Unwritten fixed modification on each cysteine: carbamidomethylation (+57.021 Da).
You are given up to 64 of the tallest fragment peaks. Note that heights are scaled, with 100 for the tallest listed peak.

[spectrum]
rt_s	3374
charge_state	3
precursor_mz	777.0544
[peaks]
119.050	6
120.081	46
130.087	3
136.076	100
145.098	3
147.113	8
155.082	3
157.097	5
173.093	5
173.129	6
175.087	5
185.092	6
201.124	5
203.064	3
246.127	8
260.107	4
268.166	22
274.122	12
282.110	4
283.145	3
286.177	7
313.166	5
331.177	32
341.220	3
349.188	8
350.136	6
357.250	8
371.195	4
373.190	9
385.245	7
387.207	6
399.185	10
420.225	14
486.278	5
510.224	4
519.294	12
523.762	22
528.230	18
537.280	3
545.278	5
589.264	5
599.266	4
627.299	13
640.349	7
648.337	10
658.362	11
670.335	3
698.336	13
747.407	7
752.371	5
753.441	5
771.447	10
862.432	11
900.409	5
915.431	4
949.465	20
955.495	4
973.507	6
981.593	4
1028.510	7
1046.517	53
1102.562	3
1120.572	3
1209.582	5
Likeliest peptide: ATLVCLISDFYPSDVEVAW(ox)K [90%]
Molecular formula: C107H161N23O33S | Theoretical neutral mass: 2328.1348 Da | Share of listed intensity explained: 86% | Bonds covered: 17 of 19 | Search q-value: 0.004 | Precursor neutral mass: 2328.141 Da | Stretches of unproven order: A1-T2, S8-D9
Interpreted peaks:
- imm(Y), 136.08
- y9, 1046.52
- imm(F), 120.08
- y2-H2O, 331.18
- b3-H2O, 268.17
- y9++, 523.76
- y8, 949.47
- int. PSDVE, 528.23
- y3, 420.23
- int. PSDVEV, 627.30
- y4, 519.29
- int. CL, 274.12
- y7, 862.43
- b6, 658.36
- y5, 648.34
- b7, 771.45
- int. LVC, 373.19
- a4, 357.25
- y2, 349.19
- y1, 147.11
- int. CL-CO, 246.13
- y6, 747.41
- b6-H2O, 640.35
- b3, 286.18
- y9-H2O, 1028.51
- b4, 385.25
- int. SDF, 350.14
- int. PS, 185.09
- int. IS-CO, 173.13
- b9, 973.51
- int. CLI, 387.21
- int. IS, 201.12
- b7-H2O, 753.44
- int. PS-CO, 157.10
- b2, 173.09
- y10, 1209.58
- b5, 545.28
- int. LVCL, 486.28
- int. VC, 260.11
- b9-H2O, 955.50
- y1-NH3, 130.09
- b10, 1120.57
- a2, 145.10
- b2-H2O, 155.08
- b10-H2O, 1102.56

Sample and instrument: The biological material was derived from Homo sapiens. The sample: strain: BT-549; material: cells; genotype: Flag-STING expression; treatment: anti-Flag immunoprecipitation. The protease here was trypsin. Acquired on LTQ Orbitrap Elite with HCD.